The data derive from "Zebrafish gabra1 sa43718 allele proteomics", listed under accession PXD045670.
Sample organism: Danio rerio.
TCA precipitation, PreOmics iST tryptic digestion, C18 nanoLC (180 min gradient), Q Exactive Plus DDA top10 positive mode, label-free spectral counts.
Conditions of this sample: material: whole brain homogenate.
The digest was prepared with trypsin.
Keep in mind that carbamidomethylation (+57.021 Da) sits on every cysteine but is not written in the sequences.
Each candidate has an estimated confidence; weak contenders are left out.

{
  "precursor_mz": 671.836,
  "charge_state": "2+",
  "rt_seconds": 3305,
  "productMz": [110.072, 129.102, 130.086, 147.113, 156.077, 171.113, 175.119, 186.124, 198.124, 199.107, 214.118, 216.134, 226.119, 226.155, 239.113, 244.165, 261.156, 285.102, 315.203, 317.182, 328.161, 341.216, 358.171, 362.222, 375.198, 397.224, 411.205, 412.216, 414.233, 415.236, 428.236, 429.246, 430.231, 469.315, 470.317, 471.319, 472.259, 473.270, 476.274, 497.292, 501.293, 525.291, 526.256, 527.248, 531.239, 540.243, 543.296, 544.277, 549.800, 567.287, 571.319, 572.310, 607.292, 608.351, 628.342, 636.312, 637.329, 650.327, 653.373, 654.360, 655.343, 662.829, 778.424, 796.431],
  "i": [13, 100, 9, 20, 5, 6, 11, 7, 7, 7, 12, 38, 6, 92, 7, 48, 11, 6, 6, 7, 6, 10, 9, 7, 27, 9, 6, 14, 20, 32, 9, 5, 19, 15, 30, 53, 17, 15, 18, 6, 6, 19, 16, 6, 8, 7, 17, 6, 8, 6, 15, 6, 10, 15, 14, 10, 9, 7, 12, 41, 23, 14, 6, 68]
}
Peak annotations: {"110.07": "H immonium", "129.10": "y1-H2O", "130.09": "y1-NH3", "147.11": "y1", "540.24": "b11-H2O(2+)", "549.80": "y11(2+)", "571.32": "y5", "662.83": "parent-H2O(2+)", "778.42": "y8-H2O", "796.43": "y8"}
Rank 1: EDSSKPGAHSTVK
Conf.: highly likely
Explained intensity: 24%
Protein: Heterogeneous nuclear ribonucleoprotein A1a isoform X1 (hnrnpa1a, A0A8M9QHJ0)
Observed mass: 1341.657 Da
Order not shown by the fragments: E1-D2, S3-K5, P6-A8, H9-V12